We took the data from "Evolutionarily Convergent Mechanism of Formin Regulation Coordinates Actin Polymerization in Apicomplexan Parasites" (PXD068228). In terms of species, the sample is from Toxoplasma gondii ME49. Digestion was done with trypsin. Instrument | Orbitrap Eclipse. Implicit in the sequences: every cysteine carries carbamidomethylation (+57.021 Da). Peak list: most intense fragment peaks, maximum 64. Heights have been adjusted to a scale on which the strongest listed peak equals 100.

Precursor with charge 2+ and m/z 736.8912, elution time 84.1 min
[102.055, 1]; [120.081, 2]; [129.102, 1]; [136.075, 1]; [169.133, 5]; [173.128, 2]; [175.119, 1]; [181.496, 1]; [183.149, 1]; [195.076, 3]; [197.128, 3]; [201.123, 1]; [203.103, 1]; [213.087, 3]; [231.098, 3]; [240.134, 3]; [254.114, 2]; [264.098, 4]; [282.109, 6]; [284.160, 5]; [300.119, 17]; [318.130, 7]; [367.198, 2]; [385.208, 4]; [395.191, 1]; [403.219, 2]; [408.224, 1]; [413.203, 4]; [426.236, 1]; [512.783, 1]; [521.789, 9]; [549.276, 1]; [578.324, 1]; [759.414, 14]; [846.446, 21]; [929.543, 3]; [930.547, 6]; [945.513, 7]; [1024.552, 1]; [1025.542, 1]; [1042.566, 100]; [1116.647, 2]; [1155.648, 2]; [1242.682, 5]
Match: ETSLPVSPLSWTR (0.99)
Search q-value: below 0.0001
Source protein: Signal recognition particle receptor subunit beta (TGME49_264440, S8GH99)
Species: Toxoplasma gondii
Observed mass: 1471.768 Da
Order not shown by the fragments: E1-T2, P8-L9, S10-T12
Explained peaks: 102.055 -> a1 | 169.133 -> int. PV-CO | 173.128 -> int. SL-CO | 175.119 -> y1 | 197.128 -> int. PV | 201.123 -> int. SL | 203.103 -> a2 | 213.087 -> b2-H2O | 231.098 -> b2 | 284.160 -> int. PVS | 300.119 -> b3-H2O | 318.130 -> b3 | 385.208 -> int. SPLS | 413.203 -> b4-H2O | 512.783 -> y9-H2O^2 | 521.789 -> y9^2 | 549.276 -> y4 | 578.324 -> y10^2 | 759.414 -> y6 | 846.446 -> y7 | 945.513 -> y8 | 1024.552 -> y9-H2O | 1025.542 -> y9-NH3 | 1042.566 -> y9 | 1155.648 -> y10 | 1242.682 -> y11